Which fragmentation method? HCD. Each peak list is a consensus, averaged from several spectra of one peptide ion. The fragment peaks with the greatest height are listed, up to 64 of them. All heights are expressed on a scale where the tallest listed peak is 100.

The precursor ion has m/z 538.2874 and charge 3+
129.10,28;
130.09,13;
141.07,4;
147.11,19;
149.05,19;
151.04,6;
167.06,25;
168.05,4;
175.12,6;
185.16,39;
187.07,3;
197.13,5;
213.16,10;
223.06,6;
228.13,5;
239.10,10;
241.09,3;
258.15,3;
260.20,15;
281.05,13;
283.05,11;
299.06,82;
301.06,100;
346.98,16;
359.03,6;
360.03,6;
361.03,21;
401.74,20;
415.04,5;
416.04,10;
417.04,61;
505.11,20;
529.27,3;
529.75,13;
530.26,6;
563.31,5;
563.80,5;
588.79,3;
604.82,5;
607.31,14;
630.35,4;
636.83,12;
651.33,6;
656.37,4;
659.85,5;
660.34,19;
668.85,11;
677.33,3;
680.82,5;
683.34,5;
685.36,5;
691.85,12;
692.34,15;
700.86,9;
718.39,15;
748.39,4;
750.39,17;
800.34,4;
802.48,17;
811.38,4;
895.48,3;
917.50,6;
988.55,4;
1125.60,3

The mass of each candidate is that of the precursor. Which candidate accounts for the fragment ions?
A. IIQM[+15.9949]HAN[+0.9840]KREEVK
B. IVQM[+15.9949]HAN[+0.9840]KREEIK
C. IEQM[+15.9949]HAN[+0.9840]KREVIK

Answer: B, IVQM[+15.9949]HAN[+0.9840]KREEIK. Matching the b and y ions to the spectrum gives 2 for A, 14 for B and 4 for C.

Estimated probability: 99%
Matched peaks: y1+ +K 147.11 | y2+ +I 260.20 | y6+ 802.48 | y6++ 401.74 | y7+ +N[+0.9840] 917.50 | y8+ +A 988.55 | y9+ +H 1125.60 | y9++ 563.31 | y10++ +M[+15.9949] 636.83 | y11++ +Q 700.86 | y12++ +V 750.39 | b2+ +IV 213.16 | b7+ 811.38 | b11++ 677.33 | y1-H2O+ 129.10 | y1-NH3+ 130.09 | y5-H2O+ 656.37 | y10-CH4SO++ 604.82 | y11-CH4SO++ 668.85 | y11-H2O++ 691.85 | y11-NH3++ 692.34 | y12-CH4SO++ 718.39 | a2+ 185.16 | int N[+0.9840]KRE 529.27 | y9++ M+1 563.80